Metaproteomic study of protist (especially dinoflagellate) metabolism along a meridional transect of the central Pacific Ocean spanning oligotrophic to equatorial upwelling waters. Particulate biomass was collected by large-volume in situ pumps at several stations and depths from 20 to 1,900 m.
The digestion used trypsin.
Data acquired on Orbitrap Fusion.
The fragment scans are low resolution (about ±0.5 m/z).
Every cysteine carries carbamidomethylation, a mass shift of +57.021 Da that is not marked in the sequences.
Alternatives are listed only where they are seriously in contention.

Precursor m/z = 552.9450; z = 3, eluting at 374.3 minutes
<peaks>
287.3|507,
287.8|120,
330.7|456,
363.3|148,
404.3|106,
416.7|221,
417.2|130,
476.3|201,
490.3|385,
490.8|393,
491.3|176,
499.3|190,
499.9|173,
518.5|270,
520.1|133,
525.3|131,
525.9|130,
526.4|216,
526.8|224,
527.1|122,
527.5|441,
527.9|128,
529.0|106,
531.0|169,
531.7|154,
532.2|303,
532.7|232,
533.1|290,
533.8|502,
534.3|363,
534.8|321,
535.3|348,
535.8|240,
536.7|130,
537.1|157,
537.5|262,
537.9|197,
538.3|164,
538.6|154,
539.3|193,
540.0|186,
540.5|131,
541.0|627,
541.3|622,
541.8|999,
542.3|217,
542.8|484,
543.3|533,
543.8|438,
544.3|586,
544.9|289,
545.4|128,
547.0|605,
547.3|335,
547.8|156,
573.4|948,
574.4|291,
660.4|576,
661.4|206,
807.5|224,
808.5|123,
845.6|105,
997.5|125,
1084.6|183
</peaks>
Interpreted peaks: no ion series assigned
Best candidate: no peptide assigned
Observed mass: 1655.813 Da